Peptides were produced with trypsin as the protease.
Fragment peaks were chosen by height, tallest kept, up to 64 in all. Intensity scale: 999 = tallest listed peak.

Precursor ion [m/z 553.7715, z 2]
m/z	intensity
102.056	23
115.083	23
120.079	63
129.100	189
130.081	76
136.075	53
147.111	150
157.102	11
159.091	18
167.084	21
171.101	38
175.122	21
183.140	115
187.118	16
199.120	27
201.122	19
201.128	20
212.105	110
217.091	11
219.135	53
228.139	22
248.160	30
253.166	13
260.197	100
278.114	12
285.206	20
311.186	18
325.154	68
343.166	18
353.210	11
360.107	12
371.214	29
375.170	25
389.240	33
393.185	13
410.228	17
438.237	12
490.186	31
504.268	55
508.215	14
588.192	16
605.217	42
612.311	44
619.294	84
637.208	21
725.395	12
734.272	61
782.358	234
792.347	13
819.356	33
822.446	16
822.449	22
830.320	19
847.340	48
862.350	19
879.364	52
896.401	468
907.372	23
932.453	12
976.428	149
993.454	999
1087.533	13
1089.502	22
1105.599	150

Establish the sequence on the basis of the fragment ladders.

In neutral form, the 2+ precursor at m/z 553.7715 has a mass of 1105.528 Da.

y series, reading in from the C-terminus, initial value water plus a proton (19.018):
y1 147.111: +128.093 = K
y2 260.197: +113.086 = L/I
y3 389.240: +129.043 = E
y4 504.268: +115.028 = D
y5 619.294: +115.026 = D
y6 782.358: +163.064 = Y
y7 896.401: +114.043 = N
y8 993.454: +97.053 = P
What is left from the last y ion to MH+: 113.08 = L/I

Match: LPNYDDELK, calculated mass 1105.529 Da. Telling L from I takes more than these masses.

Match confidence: secure, 99%
Assignments:
147.111	y1 +K
260.197	y2 +L
389.240	y3 +E
504.268	y4 +D
619.294	y5 +D
782.358	y6 +Y
896.401	y7 +N
993.454	y8 +P
847.340	b7
976.428	y8-NH3
830.320	b7-NH3
819.356	a7
212.105	int PN
278.114	int NY
360.107	int DDE
375.170	int PNY
605.217	int PNYDD
102.056	imm. E
136.075	imm. Y